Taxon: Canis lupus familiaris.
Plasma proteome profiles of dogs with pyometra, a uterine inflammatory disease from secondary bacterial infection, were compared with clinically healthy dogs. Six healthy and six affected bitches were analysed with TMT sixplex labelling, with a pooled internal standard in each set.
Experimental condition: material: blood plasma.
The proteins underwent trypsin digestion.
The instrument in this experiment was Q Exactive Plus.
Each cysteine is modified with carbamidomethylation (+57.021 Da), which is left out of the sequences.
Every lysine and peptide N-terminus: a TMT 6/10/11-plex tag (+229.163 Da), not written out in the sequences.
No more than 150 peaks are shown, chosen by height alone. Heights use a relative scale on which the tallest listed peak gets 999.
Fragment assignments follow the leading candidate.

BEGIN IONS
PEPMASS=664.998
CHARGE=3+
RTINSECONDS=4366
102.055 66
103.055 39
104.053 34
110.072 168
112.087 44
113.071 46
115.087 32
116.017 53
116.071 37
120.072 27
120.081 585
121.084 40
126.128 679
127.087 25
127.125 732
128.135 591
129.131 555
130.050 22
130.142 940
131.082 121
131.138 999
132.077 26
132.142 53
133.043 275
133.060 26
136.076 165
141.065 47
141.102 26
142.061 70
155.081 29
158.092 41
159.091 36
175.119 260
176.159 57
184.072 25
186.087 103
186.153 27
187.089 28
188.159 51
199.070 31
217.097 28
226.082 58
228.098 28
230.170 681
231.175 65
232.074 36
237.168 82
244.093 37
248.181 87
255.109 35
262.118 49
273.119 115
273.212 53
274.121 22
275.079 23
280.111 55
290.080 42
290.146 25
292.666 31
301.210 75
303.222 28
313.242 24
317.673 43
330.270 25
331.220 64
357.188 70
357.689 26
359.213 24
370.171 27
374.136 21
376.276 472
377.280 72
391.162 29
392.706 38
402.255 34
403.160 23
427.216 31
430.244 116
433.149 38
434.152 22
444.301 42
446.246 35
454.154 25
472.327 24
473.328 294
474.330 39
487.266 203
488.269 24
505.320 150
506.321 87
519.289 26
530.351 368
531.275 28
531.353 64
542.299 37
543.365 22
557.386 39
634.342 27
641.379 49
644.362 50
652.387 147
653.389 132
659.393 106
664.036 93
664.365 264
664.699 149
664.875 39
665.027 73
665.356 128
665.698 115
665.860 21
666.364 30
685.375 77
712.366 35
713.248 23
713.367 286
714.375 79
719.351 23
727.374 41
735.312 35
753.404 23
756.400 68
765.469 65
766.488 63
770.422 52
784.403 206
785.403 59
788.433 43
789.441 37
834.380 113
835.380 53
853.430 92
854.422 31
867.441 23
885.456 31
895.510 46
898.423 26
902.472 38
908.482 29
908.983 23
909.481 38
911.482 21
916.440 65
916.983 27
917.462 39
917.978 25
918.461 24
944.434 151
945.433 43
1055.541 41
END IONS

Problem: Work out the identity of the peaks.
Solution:
y(1) 376.276
y(2) 473.328
y(2)²⁺ 237.168
y(3) 530.351
y(4) 659.393
y(5) 788.433
y(6) 902.472
b(1) 301.210
b(3) 487.266
b(5) 713.367
b(6) 784.403
b(7) 944.434
y(4)-H2O 641.379
y(5)-H2O 770.422
y(6)-NH3 885.456
a(1) 273.212
a(2) 402.255
a(5) 685.375
a(7) 916.440
internal FNE 391.162
imm E 102.055
imm F 120.081
imm C(cam) 133.043
intact tag 230.170
reporter ion 126.128
reporter ion 127.125
reporter ion 128.135
reporter ion 129.131
reporter ion 130.142
reporter ion 131.138
imm F+i 121.084
reporter ion+i 132.142
intact tag+i 231.175
y(1)+i 377.280
y(2)+i 474.330
b(3)+i 488.269
y(3)+i 531.353
b(5)+i 714.375
b(6)+i 785.403
y(5)+i 789.441
b(7)+i 945.433

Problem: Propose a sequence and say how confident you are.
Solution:
- AEGPEACFNEEGPK - almost certain, 99%

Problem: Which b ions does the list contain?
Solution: b1, b3, b5, b6 and b7.